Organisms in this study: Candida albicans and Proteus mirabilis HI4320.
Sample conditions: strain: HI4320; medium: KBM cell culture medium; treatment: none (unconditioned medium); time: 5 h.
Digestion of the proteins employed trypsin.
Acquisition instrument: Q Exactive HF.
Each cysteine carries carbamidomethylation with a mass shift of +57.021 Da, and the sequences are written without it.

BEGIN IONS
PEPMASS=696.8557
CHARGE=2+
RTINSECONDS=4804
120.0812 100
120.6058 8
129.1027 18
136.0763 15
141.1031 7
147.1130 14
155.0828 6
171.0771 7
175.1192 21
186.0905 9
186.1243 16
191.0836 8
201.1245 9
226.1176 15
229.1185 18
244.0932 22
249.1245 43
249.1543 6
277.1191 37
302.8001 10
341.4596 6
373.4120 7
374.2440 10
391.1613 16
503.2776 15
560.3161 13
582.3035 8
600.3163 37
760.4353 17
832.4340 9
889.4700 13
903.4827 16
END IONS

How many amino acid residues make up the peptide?
A total of 12 residues.

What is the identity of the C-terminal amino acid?
Lysine (K).

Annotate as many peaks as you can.
147.1130 -> y1 +K; 374.2440 -> y3 +NI; 503.2776 -> y4 +E; 832.4340 -> y7 +SLE; 903.4827 -> y8 +A; 277.1191 -> b2 +FE; 391.1613 -> b3 +N; 129.1027 -> y1-H2O; 249.1245 -> a2; 201.1245 -> int SL; 244.0932 -> int EN; 120.0812 -> imm(F)

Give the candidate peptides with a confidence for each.
1. FENVASLEENIK (very high)

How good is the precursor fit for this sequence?
Calculated m/z: 696.8539; error: +2.6 ppm.

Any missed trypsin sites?
The peptide contains none.